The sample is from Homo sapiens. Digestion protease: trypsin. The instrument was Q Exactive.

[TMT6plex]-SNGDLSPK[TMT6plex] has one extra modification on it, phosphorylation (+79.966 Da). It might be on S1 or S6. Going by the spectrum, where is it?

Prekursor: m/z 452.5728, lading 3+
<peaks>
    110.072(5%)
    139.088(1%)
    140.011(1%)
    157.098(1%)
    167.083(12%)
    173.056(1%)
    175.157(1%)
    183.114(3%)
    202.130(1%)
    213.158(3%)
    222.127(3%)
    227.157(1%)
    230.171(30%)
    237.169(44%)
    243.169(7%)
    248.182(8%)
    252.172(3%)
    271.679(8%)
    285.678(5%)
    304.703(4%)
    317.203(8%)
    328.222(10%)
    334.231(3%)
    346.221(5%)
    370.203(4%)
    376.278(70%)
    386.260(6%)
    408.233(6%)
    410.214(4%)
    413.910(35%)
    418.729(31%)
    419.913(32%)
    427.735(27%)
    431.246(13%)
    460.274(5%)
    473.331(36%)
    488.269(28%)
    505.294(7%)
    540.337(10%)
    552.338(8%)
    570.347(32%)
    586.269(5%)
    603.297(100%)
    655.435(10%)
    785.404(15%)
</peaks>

S6 accounts for b2 at 431.246, b3 at 488.269 and b4 at 603.297, which S1 cannot do. Site: S6. Peptide: [TMT6plex]-SNGDLS[Phospho]PK[TMT6plex].

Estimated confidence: confident, 99%
Annotated peaks: [(173.056, "int GD"), (230.171, "whole tag"), (237.169, "y2^2"), (271.679, "y3-98^2"), (317.203, "b1"), (328.222, "y4-98^2"), (376.278, "y1"), (419.913, "parent-98^3"), (431.246, "b2"), (460.274, "a3"), (473.331, "y2"), (488.269, "b3"), (586.269, "b4-17"), (603.297, "b4"), (655.435, "y4-98"), (785.404, "b6-98")]